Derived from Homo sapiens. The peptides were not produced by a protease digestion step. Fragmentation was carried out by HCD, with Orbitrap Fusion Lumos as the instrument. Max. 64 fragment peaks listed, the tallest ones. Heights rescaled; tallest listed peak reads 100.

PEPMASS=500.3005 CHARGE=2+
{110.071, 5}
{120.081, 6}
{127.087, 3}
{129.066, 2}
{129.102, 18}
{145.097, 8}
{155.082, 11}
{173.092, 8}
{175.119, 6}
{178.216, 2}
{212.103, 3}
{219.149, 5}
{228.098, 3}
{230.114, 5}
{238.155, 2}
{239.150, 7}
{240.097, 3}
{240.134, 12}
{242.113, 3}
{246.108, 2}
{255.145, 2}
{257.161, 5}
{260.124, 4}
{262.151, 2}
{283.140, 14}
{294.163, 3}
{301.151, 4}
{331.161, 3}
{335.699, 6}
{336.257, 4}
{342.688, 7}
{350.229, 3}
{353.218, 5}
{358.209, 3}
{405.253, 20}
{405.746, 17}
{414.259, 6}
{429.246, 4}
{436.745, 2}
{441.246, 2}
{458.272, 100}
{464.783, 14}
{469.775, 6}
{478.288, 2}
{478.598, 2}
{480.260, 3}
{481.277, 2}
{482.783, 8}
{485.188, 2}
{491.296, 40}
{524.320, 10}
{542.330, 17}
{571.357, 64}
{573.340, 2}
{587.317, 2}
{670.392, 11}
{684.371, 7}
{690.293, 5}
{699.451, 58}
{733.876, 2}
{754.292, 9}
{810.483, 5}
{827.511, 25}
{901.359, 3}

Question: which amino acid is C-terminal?
It is arginine (R).

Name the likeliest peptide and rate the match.
1) ATQKLPVSR, secure

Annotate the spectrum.
145.097  a2
155.082  b2-H2O
173.092  b2
175.119  y1
212.103  internal-TQ-H2O
230.114  internal-TQ
257.161  internal-QK
262.151  y2
283.140  b3-H2O
301.151  b3
350.229  y6++
358.209  internal-TQK
405.253  y7-H2O++
405.746  y7-NH3++
414.259  y7++
429.246  b4
441.246  y4-NH3
458.272  y4
464.783  y8++
491.296  prec-H2O++
524.320  b5-H2O
542.330  b5
571.357  y5
699.451  y6
810.483  y7-NH3
827.511  y7

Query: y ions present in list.
y1, y2, y4, y5, y6, y7 and y8.

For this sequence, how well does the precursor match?
Theoretical m/z 500.3009; mass error -0.8 ppm.

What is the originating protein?
Ras-associated and pleckstrin homology domains-containing protein 1 (RAPH1, Q70E73), residues 117 to 125.

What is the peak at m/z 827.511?
It is y7 at m/z 827.511: the last 7 residues (QKLPVSR), charge 1+.